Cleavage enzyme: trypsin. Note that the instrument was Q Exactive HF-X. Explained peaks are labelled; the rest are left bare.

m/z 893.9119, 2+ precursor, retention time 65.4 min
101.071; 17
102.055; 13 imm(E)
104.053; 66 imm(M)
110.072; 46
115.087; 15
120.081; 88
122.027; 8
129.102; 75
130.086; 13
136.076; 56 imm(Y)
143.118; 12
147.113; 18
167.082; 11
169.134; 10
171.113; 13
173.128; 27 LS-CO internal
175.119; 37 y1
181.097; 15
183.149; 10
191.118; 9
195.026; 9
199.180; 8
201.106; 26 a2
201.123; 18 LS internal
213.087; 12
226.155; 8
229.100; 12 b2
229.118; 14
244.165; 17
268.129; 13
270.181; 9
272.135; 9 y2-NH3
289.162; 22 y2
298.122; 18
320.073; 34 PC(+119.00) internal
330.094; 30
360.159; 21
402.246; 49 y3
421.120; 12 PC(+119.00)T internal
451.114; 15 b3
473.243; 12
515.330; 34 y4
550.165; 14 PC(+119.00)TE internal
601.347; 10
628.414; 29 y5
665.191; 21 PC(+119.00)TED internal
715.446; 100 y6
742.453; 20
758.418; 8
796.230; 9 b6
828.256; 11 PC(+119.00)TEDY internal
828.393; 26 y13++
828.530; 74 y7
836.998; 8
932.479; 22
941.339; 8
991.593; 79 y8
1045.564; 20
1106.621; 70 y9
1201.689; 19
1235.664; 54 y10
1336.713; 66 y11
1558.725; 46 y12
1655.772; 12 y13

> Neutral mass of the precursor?
1785.809 Da, calculated as (m/z − 1.00728) × 2.

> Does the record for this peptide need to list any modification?
Yes (cysteinylation on C3).

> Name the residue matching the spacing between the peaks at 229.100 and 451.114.
Between the peaks lies a gap of 222.014, matching cysteine (C) with cysteinylation, for which the residue mass is 222.013.

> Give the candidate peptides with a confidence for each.
1) MPC(+119.00)TEDYLSLILNR, 90%

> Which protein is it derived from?
Albumin (ALB, P02769, Bos taurus), residues 469 to 482.

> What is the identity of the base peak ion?
m/z 715.446: y6, the last 6 residues (SLILNR), charge 1+.